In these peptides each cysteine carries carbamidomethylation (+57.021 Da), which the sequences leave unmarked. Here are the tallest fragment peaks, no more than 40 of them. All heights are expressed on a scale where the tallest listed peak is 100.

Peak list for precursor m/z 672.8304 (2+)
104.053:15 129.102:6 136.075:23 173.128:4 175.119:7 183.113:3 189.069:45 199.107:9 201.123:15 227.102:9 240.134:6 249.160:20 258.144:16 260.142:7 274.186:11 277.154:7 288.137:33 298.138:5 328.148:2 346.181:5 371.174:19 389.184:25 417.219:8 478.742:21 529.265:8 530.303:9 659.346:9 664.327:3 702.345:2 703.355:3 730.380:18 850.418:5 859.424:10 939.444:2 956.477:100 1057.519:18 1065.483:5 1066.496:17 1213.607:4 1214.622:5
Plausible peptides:
* MGVTPEAELANGR (near certain)
Chemical formula: C55H93N17O20S | Monoisotopic mass: 1343.6503 Da | Error: -3.0 ppm | Bonds covered: 11 of 12 | Protein match: Tp-RedCAP (A0ABF7PQ86) | Protein positions: 140-152 | Observed mass: 1343.646 Da
Assignments:
mz,ion
104.05,M immonium
173.13,VT-28 internal
175.12,y1
183.11,VT-18 internal
189.07,b2
199.11,TP internal
201.12,VT internal
227.10,PE internal
240.13,GVT-18 internal
258.14,GVT internal
260.14,a3
288.14,b3
298.14,PEA internal
328.15,TPE internal
346.18,y3
371.17,b4-18
389.18,b4
417.22,y4
478.74,y9^2+
529.27,y10^2+
530.30,y5
659.35,y6
730.38,y7
859.42,y8
939.44,y9-17
956.48,y9
1057.52,y10
1213.61,y12

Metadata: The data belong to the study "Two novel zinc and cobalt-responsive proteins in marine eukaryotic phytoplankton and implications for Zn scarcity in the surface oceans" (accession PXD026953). Conditions of this sample: organism: Thalassiosira pseudonana; strain: CCMP1335; material: whole cells; treatment: zinc added (no cobalt); time: log phase; medium: EDTA-buffered trace metal seawater medium. Enzyme used for proteolysis: trypsin. Instrument: Q Exactive.